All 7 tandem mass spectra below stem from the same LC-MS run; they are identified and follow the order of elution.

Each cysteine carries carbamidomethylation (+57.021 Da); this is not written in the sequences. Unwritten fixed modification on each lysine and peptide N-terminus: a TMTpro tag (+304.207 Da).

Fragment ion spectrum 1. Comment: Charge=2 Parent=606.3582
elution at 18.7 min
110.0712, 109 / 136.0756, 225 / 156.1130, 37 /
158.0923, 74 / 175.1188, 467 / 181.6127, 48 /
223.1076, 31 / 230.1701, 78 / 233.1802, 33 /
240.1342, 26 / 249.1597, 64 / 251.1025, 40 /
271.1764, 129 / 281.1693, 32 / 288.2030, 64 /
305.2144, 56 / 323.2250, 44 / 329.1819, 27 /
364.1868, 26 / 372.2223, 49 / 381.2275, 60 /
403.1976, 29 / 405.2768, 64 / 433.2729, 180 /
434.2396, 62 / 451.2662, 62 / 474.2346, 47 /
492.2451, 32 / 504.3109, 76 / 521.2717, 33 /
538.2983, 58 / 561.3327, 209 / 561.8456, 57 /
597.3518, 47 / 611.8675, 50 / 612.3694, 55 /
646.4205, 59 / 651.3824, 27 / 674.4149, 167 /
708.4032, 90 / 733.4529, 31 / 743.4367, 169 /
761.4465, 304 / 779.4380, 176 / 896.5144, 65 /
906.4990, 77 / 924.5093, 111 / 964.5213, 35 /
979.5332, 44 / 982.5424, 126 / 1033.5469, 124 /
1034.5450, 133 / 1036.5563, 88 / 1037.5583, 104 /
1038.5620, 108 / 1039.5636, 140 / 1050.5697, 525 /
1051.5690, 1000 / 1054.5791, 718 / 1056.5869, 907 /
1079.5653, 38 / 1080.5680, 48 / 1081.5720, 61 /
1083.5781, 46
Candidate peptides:
#1 QAGLSYIR (0.99)
PTMs: only the fixed ones | Elemental formula: C48[13C]7H91N13[15N]2O15 | Stretches of unproven order: none
Peak labels: 175.12: y1, 761.45: b5, 136.08: immonium Y, 561.33: b3, 433.27: b1, 779.44: y7, 743.44: b5-H2O, 674.41: b4, 271.18: y2-NH3, 924.51: b6, 708.40: y6, 906.50: b6-H2O, 504.31: b2, 158.09: y1-NH3, 896.51: a6, 288.20: y2, 405.28: a1, 451.27: y3, 434.24: y3-NH3, 646.42: a4, 538.30: y4, 305.21: cleaved tag, 597.35: precursor-H2O++, 521.27: y4-NH3, 733.45: a5, 329.18: AGLS internal, 651.38: y5, 364.19: LSY internal

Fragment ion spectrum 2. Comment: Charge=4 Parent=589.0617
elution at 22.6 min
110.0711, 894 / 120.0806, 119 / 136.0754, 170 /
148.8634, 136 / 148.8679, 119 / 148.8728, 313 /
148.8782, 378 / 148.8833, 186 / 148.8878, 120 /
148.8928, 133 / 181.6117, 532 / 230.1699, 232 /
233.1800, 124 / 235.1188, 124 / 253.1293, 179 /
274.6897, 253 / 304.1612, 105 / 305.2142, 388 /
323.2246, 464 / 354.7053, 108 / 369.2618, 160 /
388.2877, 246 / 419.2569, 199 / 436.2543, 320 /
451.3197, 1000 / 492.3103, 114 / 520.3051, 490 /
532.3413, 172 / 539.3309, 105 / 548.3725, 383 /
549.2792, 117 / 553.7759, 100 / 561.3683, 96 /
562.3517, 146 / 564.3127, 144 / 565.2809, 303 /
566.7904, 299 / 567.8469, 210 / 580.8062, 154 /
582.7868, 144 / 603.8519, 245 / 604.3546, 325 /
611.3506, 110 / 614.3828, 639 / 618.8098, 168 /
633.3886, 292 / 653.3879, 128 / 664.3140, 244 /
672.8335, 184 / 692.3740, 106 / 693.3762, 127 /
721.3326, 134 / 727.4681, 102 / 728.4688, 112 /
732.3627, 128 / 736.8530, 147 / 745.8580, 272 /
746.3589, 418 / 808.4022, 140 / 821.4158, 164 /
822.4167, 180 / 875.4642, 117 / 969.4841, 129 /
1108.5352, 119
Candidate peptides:
#1 MQQEFHGPTEHIYK (0.99)
PTMs: only the fixed ones | Elemental formula: C94[13C]14H163N23[15N]4O29S | Stretches of unproven order: H6-H11
Peak labels: 451.32: y1, 110.07: immonium H, 614.38: y2, 305.21: cleaved tag, 436.25: b1, 136.08: immonium Y, 821.42: b4, 564.31: b2, 693.38: y9++, 120.08: immonium F, 692.37: b3, 727.47: y3

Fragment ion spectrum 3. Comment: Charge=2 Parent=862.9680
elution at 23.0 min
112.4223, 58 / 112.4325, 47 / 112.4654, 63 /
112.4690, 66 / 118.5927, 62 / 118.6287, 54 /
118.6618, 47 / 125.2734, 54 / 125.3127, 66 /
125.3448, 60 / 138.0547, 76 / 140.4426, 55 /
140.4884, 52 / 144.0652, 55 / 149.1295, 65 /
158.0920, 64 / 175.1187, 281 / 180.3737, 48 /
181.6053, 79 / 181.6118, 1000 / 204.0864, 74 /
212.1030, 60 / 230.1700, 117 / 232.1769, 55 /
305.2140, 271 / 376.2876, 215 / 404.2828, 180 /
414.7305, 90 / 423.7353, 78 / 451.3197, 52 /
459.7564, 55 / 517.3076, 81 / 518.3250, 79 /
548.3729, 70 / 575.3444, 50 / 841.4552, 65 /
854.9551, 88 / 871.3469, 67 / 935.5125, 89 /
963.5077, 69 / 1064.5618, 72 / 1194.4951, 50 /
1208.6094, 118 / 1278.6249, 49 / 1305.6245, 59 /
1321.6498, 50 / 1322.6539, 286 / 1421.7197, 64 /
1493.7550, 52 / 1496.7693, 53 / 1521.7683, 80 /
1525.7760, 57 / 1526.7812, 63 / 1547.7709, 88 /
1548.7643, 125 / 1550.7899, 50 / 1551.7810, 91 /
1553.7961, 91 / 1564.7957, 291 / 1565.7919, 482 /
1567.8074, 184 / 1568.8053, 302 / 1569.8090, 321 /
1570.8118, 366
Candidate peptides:
#1 VNGSTTAICATGLR (0.90)
PTMs: only the fixed ones | Elemental formula: C65[13C]7H126N20[15N]2O24S | Stretches of unproven order: S4-A7, I8-C9, A10-L13
Peak labels: 175.12: y1, 305.21: cleaved tag, 376.29: a1, 404.28: b1, 1208.61: b9, 935.51: b7, 517.31: y5, 518.33: b2, 158.09: y1-NH3, 1321.65: y13, 575.34: b3

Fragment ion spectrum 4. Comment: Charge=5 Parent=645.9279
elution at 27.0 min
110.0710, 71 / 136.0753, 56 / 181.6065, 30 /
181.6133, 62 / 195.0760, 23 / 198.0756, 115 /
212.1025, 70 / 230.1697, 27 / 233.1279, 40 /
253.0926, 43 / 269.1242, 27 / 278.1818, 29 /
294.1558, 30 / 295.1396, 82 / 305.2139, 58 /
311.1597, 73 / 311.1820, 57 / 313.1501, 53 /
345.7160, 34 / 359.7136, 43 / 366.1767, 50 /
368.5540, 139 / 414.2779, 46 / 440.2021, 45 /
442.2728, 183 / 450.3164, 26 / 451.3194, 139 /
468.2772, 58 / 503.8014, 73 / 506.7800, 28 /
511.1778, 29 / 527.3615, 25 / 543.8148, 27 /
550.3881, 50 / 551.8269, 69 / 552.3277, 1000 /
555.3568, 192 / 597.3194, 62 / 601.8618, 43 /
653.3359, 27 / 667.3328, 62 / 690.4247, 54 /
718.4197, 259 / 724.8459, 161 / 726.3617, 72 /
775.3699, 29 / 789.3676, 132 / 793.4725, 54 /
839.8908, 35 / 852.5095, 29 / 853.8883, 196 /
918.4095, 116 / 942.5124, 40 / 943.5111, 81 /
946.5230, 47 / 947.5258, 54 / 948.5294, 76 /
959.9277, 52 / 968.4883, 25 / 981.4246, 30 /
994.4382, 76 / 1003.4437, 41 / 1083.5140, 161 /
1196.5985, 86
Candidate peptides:
#1 YEEELDLHDEEETSVPGRPGSTK (0.99)
PTMs: only the fixed ones | Elemental formula: C126[13C]14H219N31[15N]4O51 | Stretches of unproven order: E4-L5, T13-S14, G17-R18, P19-T22
Peak labels: 552.33: y8++, 853.89: b11++, 724.85: b9++, 1083.51: b6, 451.32: y1, 368.55: y8+++, 789.37: b10++, 918.41: b12++, 1196.60: b7, 503.80: y7++, 726.36: b3, 110.07: immonium H, 597.32: b2, 667.33: b8++, 468.28: b1, 305.21: cleaved tag, 311.18: PGR internal, 136.08: immonium Y, 793.47: y5, 959.93: b13-H2O++, 366.18: DLH internal, 253.09: HD internal, 601.86: y9++, 1003.44: b14-H2O++, 511.18: HDEE internal, 543.81: y8-NH3++, 968.49: b5

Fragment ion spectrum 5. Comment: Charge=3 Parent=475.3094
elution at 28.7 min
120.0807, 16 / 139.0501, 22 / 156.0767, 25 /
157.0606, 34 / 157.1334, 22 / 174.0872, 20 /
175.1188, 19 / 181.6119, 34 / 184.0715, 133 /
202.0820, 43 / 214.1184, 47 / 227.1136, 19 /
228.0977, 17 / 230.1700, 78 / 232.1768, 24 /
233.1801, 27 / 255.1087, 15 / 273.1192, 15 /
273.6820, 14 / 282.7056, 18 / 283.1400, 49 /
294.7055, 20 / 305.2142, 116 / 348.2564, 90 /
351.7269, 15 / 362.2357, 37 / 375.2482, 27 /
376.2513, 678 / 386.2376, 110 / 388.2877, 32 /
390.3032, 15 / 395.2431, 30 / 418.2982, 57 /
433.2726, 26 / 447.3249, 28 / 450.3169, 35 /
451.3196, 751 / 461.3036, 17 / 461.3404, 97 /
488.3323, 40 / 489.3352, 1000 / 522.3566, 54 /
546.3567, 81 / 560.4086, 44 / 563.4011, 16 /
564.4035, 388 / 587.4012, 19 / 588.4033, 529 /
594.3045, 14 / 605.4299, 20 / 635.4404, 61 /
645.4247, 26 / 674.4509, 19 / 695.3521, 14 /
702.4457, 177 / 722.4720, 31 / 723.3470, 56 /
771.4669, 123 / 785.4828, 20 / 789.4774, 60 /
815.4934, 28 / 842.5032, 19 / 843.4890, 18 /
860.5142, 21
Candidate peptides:
#1 AIVNSALK (0.99)
PTMs: only the fixed ones | Elemental formula: C52[13C]14H116N12[15N]4O17 | Stretches of unproven order: none
Peak labels: 489.34: b2, 451.32: y1, 376.25: b1, 588.40: b3, 564.40: y2, 702.45: b4, 184.07: NS-H2O internal, 771.47: b5-H2O, 305.21: cleaved tag, 461.34: a2, 348.26: a1, 635.44: y3, 789.48: b5, 214.12: VN internal, 560.41: a3, 202.08: NS internal, 722.47: y4, 860.51: b6, 174.09: NS-CO internal, 674.45: a4, 842.50: b6-H2O, 843.49: b6-NH3, 282.71: y2++, 273.12: NSA internal, 255.11: NSA-H2O internal

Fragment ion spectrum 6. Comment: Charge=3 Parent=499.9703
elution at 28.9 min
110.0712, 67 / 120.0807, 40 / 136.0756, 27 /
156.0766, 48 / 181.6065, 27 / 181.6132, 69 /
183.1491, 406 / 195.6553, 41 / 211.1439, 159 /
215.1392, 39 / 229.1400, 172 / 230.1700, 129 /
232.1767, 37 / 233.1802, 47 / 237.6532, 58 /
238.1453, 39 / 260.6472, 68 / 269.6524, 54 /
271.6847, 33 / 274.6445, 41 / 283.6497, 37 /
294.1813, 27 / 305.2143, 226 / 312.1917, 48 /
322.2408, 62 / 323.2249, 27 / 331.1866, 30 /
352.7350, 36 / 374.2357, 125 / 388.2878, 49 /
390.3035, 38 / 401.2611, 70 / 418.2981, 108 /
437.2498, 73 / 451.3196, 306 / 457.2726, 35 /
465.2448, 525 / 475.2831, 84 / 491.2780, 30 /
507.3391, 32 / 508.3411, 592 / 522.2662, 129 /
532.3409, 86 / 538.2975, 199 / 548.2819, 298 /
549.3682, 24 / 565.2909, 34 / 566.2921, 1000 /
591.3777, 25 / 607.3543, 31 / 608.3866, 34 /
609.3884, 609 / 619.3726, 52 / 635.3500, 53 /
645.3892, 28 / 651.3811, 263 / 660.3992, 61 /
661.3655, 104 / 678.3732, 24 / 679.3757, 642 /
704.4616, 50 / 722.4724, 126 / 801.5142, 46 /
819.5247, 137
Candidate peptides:
#1 CTLPLTGK (0.99)
PTMs: only the fixed ones | Elemental formula: C54[13C]14H118N12[15N]4O18S | Stretches of unproven order: none
Peak labels: 566.29: b2, 679.38: b3, 609.39: y3, 508.34: y2, 465.24: b1, 183.15: LP-CO internal, 451.32: y1, 548.28: b2-H2O, 651.38: a3, 305.21: cleaved tag, 538.30: a2, 211.14: LP internal, 819.52: y5, 722.47: y4, 661.37: b3-H2O, 437.25: a1, 401.26: y5-H2O++, 704.46: y4-H2O, 312.19: TLP internal, 801.51: y5-H2O, 215.14: TL internal, 352.74: y4-H2O++, 294.18: TLP-H2O internal, 591.38: y3-H2O

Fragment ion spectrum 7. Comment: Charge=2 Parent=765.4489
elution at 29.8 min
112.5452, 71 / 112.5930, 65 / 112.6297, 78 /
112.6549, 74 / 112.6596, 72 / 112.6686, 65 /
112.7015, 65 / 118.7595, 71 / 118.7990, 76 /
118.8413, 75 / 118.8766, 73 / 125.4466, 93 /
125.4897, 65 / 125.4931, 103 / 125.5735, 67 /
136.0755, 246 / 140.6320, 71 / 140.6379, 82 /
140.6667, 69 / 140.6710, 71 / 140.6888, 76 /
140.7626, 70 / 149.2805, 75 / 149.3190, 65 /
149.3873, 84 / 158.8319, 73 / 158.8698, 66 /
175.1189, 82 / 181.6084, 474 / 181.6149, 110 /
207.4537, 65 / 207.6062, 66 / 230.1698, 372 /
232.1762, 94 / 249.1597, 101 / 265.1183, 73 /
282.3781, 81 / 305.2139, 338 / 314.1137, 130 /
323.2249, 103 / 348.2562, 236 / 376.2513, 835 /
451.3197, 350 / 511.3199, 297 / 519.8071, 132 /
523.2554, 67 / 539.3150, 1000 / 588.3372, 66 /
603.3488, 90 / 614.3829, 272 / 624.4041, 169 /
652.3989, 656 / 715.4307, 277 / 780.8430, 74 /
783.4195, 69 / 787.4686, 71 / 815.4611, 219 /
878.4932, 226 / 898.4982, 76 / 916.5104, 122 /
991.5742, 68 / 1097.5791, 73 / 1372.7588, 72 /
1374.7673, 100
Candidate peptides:
#1 AYIYTYK (0.99)
PTMs: only the fixed ones | Elemental formula: C62[13C]14H114N10[15N]4O18 | Stretches of unproven order: none
Peak labels: 539.32: b2, 376.25: b1, 652.40: b3, 451.32: y1, 305.21: cleaved tag, 511.32: a2, 715.43: y3, 614.38: y2, 136.08: immonium Y, 348.26: a1, 878.49: y4, 815.46: b4, 624.40: a3, 916.51: b5, 898.50: b5-H2O, 265.12: YT internal, 787.47: a4, 991.57: y5

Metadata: Sample organism: Homo sapiens. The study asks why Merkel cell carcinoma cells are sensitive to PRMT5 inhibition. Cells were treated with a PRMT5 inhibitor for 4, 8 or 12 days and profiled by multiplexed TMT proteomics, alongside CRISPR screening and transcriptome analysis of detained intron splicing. Conditions of this sample: material: Merkel cell carcinoma cells. Proteolysis was carried out with trypsin. Instrument: Orbitrap Eclipse, HCD.